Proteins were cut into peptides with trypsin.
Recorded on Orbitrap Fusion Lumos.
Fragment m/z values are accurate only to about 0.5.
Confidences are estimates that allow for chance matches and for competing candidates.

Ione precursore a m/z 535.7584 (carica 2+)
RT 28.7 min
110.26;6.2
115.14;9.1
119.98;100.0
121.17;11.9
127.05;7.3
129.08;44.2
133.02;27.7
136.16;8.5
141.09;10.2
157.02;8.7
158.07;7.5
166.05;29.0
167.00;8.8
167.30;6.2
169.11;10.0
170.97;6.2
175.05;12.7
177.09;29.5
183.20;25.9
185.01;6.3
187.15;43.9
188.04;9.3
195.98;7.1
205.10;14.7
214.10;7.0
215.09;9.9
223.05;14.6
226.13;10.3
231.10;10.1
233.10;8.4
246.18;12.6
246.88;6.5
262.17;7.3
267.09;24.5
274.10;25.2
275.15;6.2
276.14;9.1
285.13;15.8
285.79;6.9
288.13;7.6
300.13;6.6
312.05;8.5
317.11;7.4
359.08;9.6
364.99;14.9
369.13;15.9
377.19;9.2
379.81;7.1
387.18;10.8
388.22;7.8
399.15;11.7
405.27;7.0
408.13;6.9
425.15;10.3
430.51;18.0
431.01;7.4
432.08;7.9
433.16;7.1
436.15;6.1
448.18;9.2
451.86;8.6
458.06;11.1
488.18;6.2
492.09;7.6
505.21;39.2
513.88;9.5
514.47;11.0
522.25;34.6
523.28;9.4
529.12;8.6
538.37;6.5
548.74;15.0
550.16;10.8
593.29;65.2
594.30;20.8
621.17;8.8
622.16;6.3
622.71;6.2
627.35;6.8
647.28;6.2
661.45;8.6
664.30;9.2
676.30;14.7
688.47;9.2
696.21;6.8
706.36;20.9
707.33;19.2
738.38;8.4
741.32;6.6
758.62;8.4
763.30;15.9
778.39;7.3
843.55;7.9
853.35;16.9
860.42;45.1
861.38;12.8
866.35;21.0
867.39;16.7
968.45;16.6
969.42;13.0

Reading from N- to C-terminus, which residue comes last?
Arginine (R)

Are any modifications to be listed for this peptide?
Yes, the peptide has carbamidomethylation on C3.

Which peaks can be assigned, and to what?
F immonium at 119.98 | y5 at 593.29 | b2-H2O at 187.15 | y4-NH3 at 505.21 | y4 at 522.25 | a2 at 177.09 | y7 at 866.35 | y6 at 706.36 | y5 13C at 594.30 | b3 at 364.99 | b2 at 205.10 | y1 at 175.05 | y3 at 425.15 | y4 13C at 523.28 | y1-H2O at 157.02 | Y immonium at 136.16 | y2 at 262.17 | y3-NH3 at 408.13

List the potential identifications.
GFC[Carbamidomethyl]LAPYSR - 99%

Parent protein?
Pherophorin domain-containing protein (CHLRE_01g047265v5, A0A2K3E7T6), residues 438 to 446.

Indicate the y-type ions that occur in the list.
y1, y2, y3, y4, y5, y6 and y7.

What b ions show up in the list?
b2 and b3.

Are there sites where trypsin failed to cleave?
No, none.